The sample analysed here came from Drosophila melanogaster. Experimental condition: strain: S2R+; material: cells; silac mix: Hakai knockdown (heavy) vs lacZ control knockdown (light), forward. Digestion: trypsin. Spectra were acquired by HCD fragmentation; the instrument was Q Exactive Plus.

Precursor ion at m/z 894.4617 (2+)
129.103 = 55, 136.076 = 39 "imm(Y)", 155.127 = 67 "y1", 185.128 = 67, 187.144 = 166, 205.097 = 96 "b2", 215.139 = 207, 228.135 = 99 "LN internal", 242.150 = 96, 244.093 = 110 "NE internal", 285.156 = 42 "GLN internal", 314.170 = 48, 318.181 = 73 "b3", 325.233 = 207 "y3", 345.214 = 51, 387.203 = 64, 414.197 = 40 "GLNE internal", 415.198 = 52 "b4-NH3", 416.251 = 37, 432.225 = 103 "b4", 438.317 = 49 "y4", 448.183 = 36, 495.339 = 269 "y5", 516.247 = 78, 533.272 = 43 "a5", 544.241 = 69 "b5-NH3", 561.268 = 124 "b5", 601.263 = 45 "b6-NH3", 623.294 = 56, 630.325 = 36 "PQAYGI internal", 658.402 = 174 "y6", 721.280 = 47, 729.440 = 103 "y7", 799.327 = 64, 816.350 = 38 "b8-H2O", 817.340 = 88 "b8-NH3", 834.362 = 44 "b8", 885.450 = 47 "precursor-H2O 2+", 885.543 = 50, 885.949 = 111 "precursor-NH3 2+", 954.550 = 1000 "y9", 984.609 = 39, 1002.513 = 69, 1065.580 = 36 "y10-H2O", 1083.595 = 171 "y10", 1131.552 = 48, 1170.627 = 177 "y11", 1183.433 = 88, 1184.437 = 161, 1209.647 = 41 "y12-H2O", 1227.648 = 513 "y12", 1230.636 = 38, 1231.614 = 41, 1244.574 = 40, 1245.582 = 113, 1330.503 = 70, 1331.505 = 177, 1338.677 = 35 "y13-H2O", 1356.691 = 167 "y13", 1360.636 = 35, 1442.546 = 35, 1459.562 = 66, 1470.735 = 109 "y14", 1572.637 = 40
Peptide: FGLNEGSEPQAYGIGLK[Label:13C(6)15N(2)]
Confidence: high, 99%
PTMs: a heavy SILAC label on K17
Elemental formula: C74[13C]6H122N18[15N]2O26
Mass error: +6.0 ppm
Explained intensity: 67%
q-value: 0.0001
Species: Drosophila melanogaster
Order taken from the database: F1-G2, P9-Q10, G15-L16